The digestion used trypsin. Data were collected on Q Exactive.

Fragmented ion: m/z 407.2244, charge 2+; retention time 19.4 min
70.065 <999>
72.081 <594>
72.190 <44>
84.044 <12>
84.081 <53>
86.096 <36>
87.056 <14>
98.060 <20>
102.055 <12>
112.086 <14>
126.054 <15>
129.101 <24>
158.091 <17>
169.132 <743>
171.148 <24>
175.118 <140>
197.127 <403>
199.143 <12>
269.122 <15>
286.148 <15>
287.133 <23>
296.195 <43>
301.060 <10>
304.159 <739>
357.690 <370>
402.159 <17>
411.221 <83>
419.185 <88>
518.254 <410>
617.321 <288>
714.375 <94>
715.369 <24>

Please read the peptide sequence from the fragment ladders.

The 2+ precursor ion, m/z 407.2244, has neutral mass 812.434 Da.

The y-ion series, read from the C-terminus, with a start of 19.018 (water plus a proton):
y1 175.118: +156.100 = R
y2 304.159: +129.041 = E
y3 419.185: +115.026 = D
y4 518.254: +99.069 = V
y5 617.321: +99.067 = V
y6 714.375: +97.054 = P
From the final y ion to the full peptide (MH+): 99.07 = V

From the N-terminus, the b series, with one proton (1.007) as its origin:
b2 197.127: +196.120 = tentatively P + V, order unknown
b3 296.195: +99.068 = V

Peptide: VPVVDER | calculated mass: 812.439 Da.

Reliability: 0.99
Marked peaks: 70.065 (imm P) | 72.081 (imm V) | 84.044 (imm E-18) | 102.055 (imm E) | 112.086 (imm R-17) | 158.091 (y1-17) | 169.132 (a2) | 171.148 (internal VV-28) | 175.118 (y1) | 197.127 (b2) | 199.143 (internal VV) | 286.148 (y2-18) | 287.133 (y2-17) | 296.195 (b3) | 304.159 (y2) | 357.690 (y6^2+) | 402.159 (y3-17) | 411.221 (internal PVVD) | 419.185 (y3) | 518.254 (y4) | 617.321 (y5) | 714.375 (y6)